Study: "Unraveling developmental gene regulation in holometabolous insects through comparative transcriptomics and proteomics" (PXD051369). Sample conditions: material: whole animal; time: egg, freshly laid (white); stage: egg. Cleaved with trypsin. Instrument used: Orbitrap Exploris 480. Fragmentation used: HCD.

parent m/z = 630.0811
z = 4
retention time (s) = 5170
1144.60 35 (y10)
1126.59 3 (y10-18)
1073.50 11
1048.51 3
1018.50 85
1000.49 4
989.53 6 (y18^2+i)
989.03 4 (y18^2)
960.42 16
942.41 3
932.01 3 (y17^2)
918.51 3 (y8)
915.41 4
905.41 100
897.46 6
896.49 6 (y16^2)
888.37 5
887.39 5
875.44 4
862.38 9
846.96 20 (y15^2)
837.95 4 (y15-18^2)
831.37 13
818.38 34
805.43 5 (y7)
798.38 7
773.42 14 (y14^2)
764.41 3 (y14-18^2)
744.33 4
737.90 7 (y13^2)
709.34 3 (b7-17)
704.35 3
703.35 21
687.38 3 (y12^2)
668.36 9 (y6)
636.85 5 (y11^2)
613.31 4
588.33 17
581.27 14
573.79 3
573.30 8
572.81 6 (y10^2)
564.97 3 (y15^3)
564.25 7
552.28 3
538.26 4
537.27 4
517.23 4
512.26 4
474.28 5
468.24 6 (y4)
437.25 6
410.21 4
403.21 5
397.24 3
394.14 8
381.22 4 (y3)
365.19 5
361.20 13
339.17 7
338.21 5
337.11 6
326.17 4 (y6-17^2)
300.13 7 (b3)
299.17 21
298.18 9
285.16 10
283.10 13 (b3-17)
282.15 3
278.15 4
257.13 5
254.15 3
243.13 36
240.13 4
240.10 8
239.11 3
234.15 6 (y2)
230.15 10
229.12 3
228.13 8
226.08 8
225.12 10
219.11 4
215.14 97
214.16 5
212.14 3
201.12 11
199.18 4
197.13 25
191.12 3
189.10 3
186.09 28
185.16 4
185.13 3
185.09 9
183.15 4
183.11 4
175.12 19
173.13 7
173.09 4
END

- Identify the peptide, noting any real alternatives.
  {"GNQQINAVFATTKPEIHSLSFSK": 0.99}

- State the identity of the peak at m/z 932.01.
  The annotation at m/z 932.01 is y17^2, which stands for the last 17 residues (AVFATTKPEIHSLSFSK), charge 2+.